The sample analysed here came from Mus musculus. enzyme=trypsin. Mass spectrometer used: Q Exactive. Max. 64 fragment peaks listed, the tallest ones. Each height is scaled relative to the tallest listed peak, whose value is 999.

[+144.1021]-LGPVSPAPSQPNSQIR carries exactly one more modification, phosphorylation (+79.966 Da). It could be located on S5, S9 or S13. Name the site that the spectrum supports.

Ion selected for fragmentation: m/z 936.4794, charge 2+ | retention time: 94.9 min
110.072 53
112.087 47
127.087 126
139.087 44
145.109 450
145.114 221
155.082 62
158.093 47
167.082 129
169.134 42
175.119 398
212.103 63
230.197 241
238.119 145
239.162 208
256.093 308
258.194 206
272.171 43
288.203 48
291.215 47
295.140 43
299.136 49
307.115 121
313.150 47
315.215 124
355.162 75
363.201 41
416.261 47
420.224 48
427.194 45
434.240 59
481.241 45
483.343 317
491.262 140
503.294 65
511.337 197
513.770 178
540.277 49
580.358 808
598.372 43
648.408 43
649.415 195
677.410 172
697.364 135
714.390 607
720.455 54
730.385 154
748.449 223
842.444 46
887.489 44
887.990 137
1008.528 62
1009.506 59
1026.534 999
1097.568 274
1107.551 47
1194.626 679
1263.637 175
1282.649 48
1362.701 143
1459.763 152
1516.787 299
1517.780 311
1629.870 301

S5 bears the modification, and the peptide is [+144.1021]-LGPVS[+79.9663]PAPSQPNSQIR. Localization to S5 is in line with y9 at 1026.534, y10 at 1097.568 and y11 at 1194.626; localization to S9 is not. S5 fits y6 at 714.390, y9 at 1026.534 and y11 at 1194.626; the alternative, S13, fails to.

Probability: 0.99
Peak annotations: 112.087 -> imm R-NH3, 127.087 -> int. GP-CO, 145.109 -> tag ion, 155.082 -> int. GP, 158.093 -> y1-NH3, 175.119 -> y1, 212.103 -> int. PN, 230.197 -> a1, 258.194 -> b1, 288.203 -> y2, 295.140 -> int. PSQ-H2O, 299.136 -> int. PNS, 313.150 -> int. PSQ, 315.215 -> b2, 416.261 -> y3, 427.194 -> int. SQPN, 481.241 -> int. PAPSQ, 483.343 -> a4, 503.294 -> y4, 511.337 -> b4, 513.770 -> y9^2, 540.277 -> int. PNSQI, 580.358 -> b5-H3PO4, 677.410 -> b6-H3PO4, 697.364 -> y6-NH3, 714.390 -> y6, 730.385 -> y14-H3PO4^2, 748.449 -> b7-H3PO4, 842.444 -> y7, 887.489 -> p-H3PO4^2, 1008.528 -> y9-H2O, 1009.506 -> y9-NH3, 1026.534 -> y9, 1097.568 -> y10, 1194.626 -> y11, 1263.637 -> y12-H3PO4, 1459.763 -> y14-H3PO4, 1516.787 -> y15-H3PO4, 1517.780 -> y15-H3PO4 isotope